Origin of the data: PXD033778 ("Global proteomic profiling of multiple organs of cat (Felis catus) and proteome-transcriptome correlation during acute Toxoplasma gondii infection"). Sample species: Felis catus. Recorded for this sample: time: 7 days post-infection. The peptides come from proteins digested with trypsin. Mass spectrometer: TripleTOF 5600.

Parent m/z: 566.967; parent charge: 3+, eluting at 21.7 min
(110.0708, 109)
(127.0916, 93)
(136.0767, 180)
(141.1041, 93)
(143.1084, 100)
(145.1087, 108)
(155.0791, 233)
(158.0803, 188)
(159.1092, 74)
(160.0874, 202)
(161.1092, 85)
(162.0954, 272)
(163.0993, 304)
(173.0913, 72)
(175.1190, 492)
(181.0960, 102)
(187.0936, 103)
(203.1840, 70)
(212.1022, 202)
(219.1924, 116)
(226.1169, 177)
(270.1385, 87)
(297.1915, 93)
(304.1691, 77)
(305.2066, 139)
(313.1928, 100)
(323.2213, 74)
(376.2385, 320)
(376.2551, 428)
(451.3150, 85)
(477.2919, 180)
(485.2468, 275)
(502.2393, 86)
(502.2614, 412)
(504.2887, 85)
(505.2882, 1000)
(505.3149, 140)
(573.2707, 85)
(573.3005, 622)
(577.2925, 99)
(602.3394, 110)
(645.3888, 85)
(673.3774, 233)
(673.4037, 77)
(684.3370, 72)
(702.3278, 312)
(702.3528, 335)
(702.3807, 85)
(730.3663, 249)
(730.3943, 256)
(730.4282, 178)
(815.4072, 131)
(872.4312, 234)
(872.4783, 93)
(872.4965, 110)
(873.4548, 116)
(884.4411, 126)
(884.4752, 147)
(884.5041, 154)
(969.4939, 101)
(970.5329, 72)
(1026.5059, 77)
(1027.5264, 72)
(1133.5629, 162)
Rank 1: (itraq8)-AEPAGPGLEAPTER (prob. 99%)
Modified residues: an iTRAQ 8-plex tag on the N-terminus; Elemental formula: C66[13C]7H119N20[15N]O25; Calculated mass: 1697.8891 Da; Share of listed intensity explained: 50%; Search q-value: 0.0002; From protein: AE binding protein 1 (AEBP1, A0ABI7XDB0); Residues: 274-287; Organism: Felis catus; Precursor neutral mass: 1697.879 Da
Interpreted peaks:
ion	m/z
int GP	155.0791
y1	175.1190
int GPG	212.1022
int PAG	226.1169
b1	376.2551
a2	477.2919
y9^2+	485.2468
y4	502.2614
b2	505.2882
y5	573.3005
b3	602.3394
b4	673.3774
y6-18	684.3370
y6	702.3528
b5	730.3943
y7	815.4072
y8	872.4312
b7	884.4752
y9	969.4939
y10	1026.5059